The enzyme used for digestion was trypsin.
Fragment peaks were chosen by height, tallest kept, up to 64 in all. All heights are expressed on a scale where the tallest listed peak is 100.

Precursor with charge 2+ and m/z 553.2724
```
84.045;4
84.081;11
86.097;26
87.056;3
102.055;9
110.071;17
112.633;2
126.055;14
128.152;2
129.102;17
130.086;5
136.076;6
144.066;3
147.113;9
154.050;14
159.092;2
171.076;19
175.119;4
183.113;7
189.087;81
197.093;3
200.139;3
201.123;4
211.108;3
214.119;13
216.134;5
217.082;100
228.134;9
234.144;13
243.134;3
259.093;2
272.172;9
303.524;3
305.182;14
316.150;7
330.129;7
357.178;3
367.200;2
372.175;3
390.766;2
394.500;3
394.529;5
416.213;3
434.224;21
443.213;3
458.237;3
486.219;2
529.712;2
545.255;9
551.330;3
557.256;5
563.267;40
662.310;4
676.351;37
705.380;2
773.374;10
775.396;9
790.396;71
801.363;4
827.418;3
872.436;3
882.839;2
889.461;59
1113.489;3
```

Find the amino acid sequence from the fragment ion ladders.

For the precursor at m/z 553.2724 in charge state 2+, the neutral mass is 1104.530 Da.

y series, C-terminal residue first, counted from water plus a proton (19.018):
y1 147.113: +128.095 = K
y2 234.144: +87.031 = S
y3 305.182: +71.038 = A
y4 434.224: +129.042 = E
y5 563.267: +129.043 = E
y6 676.351: +113.084 = L/I
y7 790.396: +114.045 = N
y8 889.461: +99.065 = V
Going from the last y ion to the whole peptide (MH+): 216.08 = possibly D + T, or E + S

b ladder, starting at 1.007 for a proton, read from the N-terminus:
b2 217.082: +216.075 = possibly D + T, or E + S
b3 316.150: +99.068 = V
b ion 801.363: +485.213 = an unresolved gap
Difference between MH+ less water and the last b ion: 286.16 = an unresolved gap

Together the steps give [gap 216.075]VNLEEASK, with each open stretch written as its mass. Read L as L or I.

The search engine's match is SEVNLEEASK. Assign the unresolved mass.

216.075: SE, 216.075 by calculation
Calculated mass 1104.530 Da; observed 1104.530 Da.

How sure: secure
Marked peaks:
| m/z | ion |
|---|---|
| 84.045 | immonium E-H2O |
| 84.081 | immonium K-NH3 |
| 86.097 | immonium L/I |
| 87.056 | immonium N |
| 102.055 | immonium E |
| 129.102 | y1-H2O |
| 130.086 | y1-NH3 |
| 147.113 | y1 |
| 189.087 | a2 |
| 200.139 | int. NL-CO |
| 214.119 | int. VN |
| 216.134 | y2-H2O |
| 217.082 | b2 |
| 228.134 | int. NL |
| 234.144 | y2 |
| 243.134 | int. LE |
| 259.093 | int. EE |
| 305.182 | y3 |
| 316.150 | b3 |
| 330.129 | int. EEA |
| 357.178 | int. NLE |
| 372.175 | int. LEE |
| 416.213 | y4-H2O |
| 434.224 | y4 |
| 443.213 | int. LEEA |
| 486.219 | int. NLEE |
| 545.255 | y5-H2O |
| 563.267 | y5 |
| 676.351 | y6 |
| 773.374 | y7-NH3 |
| 790.396 | y7 |
| 801.363 | b7 |
| 872.436 | y8-NH3 |
| 889.461 | y8 |